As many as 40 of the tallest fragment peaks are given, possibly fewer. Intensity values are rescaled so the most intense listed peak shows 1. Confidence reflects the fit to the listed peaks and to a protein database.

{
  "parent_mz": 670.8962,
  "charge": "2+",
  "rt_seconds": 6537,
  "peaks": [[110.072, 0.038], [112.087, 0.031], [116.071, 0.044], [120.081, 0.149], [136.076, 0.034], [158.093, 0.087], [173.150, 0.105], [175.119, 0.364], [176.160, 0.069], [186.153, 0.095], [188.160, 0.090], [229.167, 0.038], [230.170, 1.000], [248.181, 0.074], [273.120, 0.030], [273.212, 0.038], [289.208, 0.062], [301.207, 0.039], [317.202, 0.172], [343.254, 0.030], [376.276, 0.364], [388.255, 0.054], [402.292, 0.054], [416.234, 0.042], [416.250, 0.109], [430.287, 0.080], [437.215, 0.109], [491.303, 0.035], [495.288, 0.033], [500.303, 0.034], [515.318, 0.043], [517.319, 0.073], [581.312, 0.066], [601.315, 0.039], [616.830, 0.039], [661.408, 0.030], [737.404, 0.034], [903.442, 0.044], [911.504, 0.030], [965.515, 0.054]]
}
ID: [+229.1629]-SLSYGLDK[+229.1629] - 99%
Molecular formula: C55[13C]8H103N11[15N]2O18
Mass error: +1.9 ppm
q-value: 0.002
Protein: Chaperone protein dnaK (dnaK, Q4G366)
Position in protein: 175-182
Observed mass: 1339.778 Da
Peptide ends: one end was not made by the enzyme
Order not fixed by the main ion series: none
Fragment assignments: 136.076 = immonium Y | 230.170 = tag ion | 289.208 = a1 | 317.202 = b1 | 376.276 = y1 | 402.292 = a2 | 430.287 = b2 | 491.303 = y2 | 517.319 = b3 | 661.408 = y4 | 737.404 = b5 | 911.504 = y6 | 965.515 = b7

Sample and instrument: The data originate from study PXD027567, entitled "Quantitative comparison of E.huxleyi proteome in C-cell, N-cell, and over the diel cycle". Source species: Emiliania huxleyi. Digestion: trypsin. Instrument and fragmentation method: Q Exactive HF, HCD.